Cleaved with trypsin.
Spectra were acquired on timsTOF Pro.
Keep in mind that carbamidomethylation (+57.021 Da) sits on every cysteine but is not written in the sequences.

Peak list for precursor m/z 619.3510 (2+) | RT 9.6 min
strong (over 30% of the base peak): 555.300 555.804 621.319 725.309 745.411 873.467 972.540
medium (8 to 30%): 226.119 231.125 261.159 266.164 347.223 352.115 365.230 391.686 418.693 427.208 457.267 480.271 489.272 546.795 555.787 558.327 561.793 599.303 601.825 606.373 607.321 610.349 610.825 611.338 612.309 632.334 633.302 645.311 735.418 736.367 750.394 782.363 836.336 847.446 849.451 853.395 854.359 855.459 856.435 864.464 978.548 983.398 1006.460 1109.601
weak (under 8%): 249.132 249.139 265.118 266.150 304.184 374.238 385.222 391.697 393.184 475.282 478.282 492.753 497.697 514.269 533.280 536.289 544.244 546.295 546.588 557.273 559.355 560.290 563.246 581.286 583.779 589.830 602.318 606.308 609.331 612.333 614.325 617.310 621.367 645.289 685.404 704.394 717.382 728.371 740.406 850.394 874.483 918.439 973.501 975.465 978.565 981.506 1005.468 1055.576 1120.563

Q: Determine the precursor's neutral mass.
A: Neutral mass = 2 × (m/z − 1.00728) = 1236.687 Da.

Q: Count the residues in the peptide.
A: Number of residues: 10.

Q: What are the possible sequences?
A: KHVQLEELNK (confidence 99%)

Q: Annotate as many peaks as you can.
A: y2 (261.159); y3 (374.238); y5 (632.334); y6 (745.411); y7 (873.467); y8 (972.540); y9 (1109.601); y9++ (555.300); b2 (266.164); b3 (365.230); b5 (606.373); b6 (735.418); b7 (864.464); b8++ (489.272); b9++ (546.295); y5-H2O (614.325); y6-NH3 (728.371); y7-H2O (855.459); y7-NH3 (856.435); y9-NH3++ (546.795); b2-NH3 (249.132); b3-H2O (347.223); b4-H2O (475.282); b7-NH3 (847.446); b8-H2O++ (480.271); p-H2O++ (610.349); p-NH3++ (610.825)

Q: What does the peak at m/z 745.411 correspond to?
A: The ion y6 accounts for m/z 745.411: the last 6 residues (LEELNK), charge 1+.

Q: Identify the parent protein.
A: Uncharacterized protein (XAT740_LOCUS37904, A0A815QYK9, Adineta ricciae), residues 374 to 383 (shared; other genes: 6).

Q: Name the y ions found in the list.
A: y2, y3, y5, y6, y7, y8 and y9.

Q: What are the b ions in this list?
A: b2, b3, b5, b6, b7, b8 and b9.